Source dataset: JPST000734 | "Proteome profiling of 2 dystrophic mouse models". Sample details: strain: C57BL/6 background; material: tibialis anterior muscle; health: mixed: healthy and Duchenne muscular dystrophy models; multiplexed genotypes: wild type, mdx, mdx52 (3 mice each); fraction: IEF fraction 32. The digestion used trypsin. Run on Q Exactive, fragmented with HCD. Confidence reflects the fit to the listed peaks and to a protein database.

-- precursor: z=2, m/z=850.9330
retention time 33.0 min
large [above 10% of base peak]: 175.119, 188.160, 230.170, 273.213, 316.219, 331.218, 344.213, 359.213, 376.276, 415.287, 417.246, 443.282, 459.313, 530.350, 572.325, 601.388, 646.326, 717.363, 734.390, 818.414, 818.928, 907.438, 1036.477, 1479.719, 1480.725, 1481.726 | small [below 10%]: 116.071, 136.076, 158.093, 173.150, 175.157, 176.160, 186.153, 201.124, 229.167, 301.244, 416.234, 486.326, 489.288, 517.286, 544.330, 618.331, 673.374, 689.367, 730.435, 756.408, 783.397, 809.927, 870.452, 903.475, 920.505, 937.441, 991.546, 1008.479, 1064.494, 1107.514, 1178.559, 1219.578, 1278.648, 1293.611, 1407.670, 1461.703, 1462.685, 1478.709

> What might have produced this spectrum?
[+229.1629]-EGTEAW[+3.9949]EAAM[+15.9949]K[+229.1629] (probable, 90%)

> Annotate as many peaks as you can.
230.170 is tag ion, 646.326 is b4, 376.276 is y1, 601.388 is y4-CH4SO, 459.313 is y2-CH4SO, 359.213 is b1, 331.218 is a1, 1036.477 is b7, 530.350 is y3-CH4SO, 717.363 is b5, 907.438 is b6, 517.286 is b3, 618.331 is a4, 991.546 is y7-CH4SO, 1107.514 is b8, 920.505 is y6-CH4SO, 1178.559 is b9, 416.234 is b2, 1008.479 is a7, 1278.648 is y10-CH4SO, 730.435 is y5-CH4SO, 489.288 is a3, 689.367 is a5

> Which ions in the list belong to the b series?
b1, b2, b3, b4, b5, b6, b7, b8 and b9.

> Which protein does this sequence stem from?
Cytoplasmic dynein 1 heavy chain 1 (Dync1h1, Q9JHU4), residues 539 to 549.

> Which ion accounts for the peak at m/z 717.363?
That peak, m/z 717.363, is b5: the first 5 residues (EGTEA), charge 1+.

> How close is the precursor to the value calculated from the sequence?
We calculate m/z 850.9319, so the error is +1.3 ppm.